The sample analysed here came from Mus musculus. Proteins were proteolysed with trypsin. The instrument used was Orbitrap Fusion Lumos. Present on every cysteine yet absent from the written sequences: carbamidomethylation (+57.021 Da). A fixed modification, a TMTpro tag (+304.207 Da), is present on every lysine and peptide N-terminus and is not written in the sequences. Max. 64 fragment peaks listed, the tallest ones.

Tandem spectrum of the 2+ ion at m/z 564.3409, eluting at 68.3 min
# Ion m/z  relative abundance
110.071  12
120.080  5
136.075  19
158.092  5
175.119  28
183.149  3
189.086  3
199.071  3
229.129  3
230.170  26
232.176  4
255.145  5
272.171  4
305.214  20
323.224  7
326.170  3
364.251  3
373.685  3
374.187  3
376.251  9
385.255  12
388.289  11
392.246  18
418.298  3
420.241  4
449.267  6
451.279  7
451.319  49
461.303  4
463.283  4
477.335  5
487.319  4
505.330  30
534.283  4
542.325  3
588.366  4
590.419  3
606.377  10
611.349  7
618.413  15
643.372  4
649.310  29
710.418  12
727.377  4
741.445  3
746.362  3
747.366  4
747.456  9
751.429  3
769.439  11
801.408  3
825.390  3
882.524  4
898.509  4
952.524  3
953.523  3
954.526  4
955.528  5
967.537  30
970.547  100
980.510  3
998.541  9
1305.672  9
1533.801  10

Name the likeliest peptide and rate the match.
SLTYLAR
Est. probability: 99%

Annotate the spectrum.
136.075: imm Y
158.092: y(1)-17
175.119: y(1)
229.129: y(2)-17
305.214: tag ion
364.251: a(1)
392.246: b(1)
477.335: a(2)
487.319: b(2)-18
505.330: b(2)
588.366: b(3)-18
606.377: b(3)
741.445: a(4)
751.429: b(4)-18
769.439: b(4)
882.524: b(5)
Likely also present: GSPYRDPLDIPR, 3+, precursor 563.98. Ions: y(2) 272.171, y(3) 385.255, b(2) 449.267, y(6) 710.418, b(6) 980.510, b(9) 1305.672